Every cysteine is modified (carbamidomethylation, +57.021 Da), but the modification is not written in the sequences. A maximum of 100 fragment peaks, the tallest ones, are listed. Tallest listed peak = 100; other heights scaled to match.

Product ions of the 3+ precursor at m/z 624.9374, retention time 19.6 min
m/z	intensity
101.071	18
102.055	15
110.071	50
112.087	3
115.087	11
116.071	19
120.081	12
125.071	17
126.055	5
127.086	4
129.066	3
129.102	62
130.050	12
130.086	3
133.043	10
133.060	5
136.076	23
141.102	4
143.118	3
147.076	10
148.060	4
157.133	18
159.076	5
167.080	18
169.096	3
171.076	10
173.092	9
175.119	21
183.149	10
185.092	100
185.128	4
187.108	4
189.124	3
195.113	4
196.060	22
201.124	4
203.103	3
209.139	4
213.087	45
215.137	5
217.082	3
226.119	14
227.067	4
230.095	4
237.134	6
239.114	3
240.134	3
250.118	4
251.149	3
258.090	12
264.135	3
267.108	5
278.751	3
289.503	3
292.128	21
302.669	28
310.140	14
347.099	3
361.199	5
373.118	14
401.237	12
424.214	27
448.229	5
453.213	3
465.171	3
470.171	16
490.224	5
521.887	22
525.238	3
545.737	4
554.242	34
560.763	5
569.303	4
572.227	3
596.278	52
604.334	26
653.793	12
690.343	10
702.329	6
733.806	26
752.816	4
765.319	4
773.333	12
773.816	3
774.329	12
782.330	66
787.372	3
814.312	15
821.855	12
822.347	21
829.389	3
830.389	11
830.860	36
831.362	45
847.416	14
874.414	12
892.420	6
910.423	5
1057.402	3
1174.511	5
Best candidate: DPPPCDAGTDQDSRWR
Estimated confidence: secure
Modified residues: only the fixed ones | Theoretical neutral mass: 1871.7857 Da | Error: +2.5 ppm | Matched intensity: 58% | Protein's organism: Homo sapiens | Precursor neutral mass: 1871.790 Da
Fragment ions: Imm-Q = 101.071, Imm-R-NH3 = 112.087, internal AG = 129.066, Imm-C(cam) = 133.043, internal GT = 159.076, y1 = 175.119, a2 = 185.092, internal PP = 195.113, b2 = 213.087, internal TD = 217.082, internal PC-CO = 230.095, internal PC = 258.090, b3-H2O = 292.128, y4^2+ = 302.669, b3 = 310.140, internal CDA = 347.099, y2 = 361.199, internal PCD = 373.118, y6^2+ = 424.214, internal PPCD = 470.171, y13^3+ = 521.887, y14^3+ = 554.242, y9^2+ = 560.763, y10^2+ = 596.278, y4 = 604.334, y11^2+ = 653.793, y5-NH3 = 702.329, y12^2+ = 733.806, y13-H2O^2+ = 773.333, y13-NH3^2+ = 773.816, y13^2+ = 782.330, y14-H2O^2+ = 821.855, y14-NH3^2+ = 822.347, y6-NH3 = 830.389, y14^2+ = 830.860, y14^2+ isotope = 831.362, y6 = 847.416, y10-NH3 = 1174.511

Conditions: Sample: Homo sapiens. Experimental condition: strain: EBV-transformed B-lymphoblastoid cell line; material: cells; medium: RPMI with 10% fetal calf serum; extract: HLA-DQ bound peptides, anti-DQ affinity purification and acid elution; method: nano-LC C18, Q Exactive data-dependent acquisition, positive mode. The experiment used HCD for fragmentation.